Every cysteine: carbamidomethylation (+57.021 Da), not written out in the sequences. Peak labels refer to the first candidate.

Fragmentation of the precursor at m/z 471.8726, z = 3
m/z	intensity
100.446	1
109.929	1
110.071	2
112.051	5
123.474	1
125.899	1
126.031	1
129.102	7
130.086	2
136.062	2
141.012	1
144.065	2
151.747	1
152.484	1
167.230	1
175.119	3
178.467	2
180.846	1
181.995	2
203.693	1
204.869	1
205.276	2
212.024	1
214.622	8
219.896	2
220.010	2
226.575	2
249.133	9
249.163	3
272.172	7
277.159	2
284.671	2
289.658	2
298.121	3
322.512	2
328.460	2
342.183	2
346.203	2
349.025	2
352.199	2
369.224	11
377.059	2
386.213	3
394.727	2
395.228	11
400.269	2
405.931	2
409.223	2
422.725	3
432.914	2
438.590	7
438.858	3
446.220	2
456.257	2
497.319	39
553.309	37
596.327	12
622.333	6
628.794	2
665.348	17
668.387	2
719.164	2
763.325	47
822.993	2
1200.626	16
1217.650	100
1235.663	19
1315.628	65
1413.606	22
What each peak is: 175.119 y1; 214.622 b3++; 249.133 b4-H3PO4++; 272.172 y2; 277.159 y5++; 298.121 b4++; 352.199 y3-NH3; 369.224 y3; 456.257 y4; 553.309 y5; 596.327 b5-H3PO4; 622.333 y6-H3PO4; 763.325 b6-H3PO4; 1413.606 parent
What it could be:
- RRDS[Phospho]VS[Phospho]PSPPR - very high
Formula: C51H90N20O23P2
Monoisotopic mass: 1412.5963 Da
Matched intensity: 32%
Bonds covered: 7 of 10
Observed mass: 1412.596 Da

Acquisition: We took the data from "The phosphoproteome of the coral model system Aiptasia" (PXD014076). The sample material stems from Exaiptasia diaphana. Experimental condition: material: whole anemones; extract: TiO2 phosphopeptide enrichment after high pH fractionation. The peptides come from proteins digested with trypsin. These are deconvoluted peaks, so an ion of higher charge, the precursor included, can appear at its 1+ m/z.